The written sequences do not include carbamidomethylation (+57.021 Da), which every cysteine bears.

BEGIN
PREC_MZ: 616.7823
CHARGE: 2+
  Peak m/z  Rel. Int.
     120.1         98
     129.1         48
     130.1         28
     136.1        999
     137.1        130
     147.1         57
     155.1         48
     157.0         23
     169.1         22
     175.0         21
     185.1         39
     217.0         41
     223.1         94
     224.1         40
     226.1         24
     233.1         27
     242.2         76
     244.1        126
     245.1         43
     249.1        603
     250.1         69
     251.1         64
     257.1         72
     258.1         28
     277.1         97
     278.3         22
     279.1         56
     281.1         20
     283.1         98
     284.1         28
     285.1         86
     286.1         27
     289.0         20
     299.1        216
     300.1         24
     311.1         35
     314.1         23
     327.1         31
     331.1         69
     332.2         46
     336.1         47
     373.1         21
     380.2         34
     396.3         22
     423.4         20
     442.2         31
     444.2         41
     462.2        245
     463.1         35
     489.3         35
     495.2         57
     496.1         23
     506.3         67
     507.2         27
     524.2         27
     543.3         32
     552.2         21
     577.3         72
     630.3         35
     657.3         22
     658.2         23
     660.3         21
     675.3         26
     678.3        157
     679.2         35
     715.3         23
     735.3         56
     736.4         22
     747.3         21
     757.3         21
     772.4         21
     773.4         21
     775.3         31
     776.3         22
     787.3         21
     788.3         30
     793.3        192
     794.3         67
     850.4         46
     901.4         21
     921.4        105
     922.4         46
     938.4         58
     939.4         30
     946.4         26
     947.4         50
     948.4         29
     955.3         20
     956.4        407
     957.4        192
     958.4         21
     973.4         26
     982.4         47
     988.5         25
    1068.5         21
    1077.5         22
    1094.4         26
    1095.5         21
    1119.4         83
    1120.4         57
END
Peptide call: LYYDTDYGSK[Label:13C(6)15N(2)], confident, 99%
Mods: a heavy SILAC label on K10 | Monoisotopic mass: 1231.5488 Da | Error: +1.0 ppm | Intensity explained: 55% | Backbone bonds with an ion: 9 of 9 | From protein: Something about silencing protein 10 (UTP3, Q9NQZ2) | Protein positions: 135-144 | Precursor neutral mass: 1231.550 Da | Residues the ladder does not order: none
Annotated peaks: 136.1 Imm-Y, 155.1 y1, 242.2 y2, 249.1 a2, 277.1 b2, 281.1 y3-H2O, 299.1 y3, 444.2 y4-H2O, 462.2 y4, 463.1 y4+i, 577.3 y5, 660.3 y6-H2O, 678.3 y6, 679.2 y6+i, 775.3 y7-H2O, 793.3 y7, 794.3 y7+i, 938.4 y8-H2O, 956.4 y8, 957.4 y8+i, 973.4 b8-H2O, 1119.4 y9, 1120.4 y9+i

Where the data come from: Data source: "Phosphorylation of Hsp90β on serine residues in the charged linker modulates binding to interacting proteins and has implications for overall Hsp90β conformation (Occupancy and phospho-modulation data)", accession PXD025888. The sample under study is from Homo sapiens. What were the spectra measured on? Orbitrap Fusion. Fragments were measured at unit resolution, so match them within 0.5 m/z.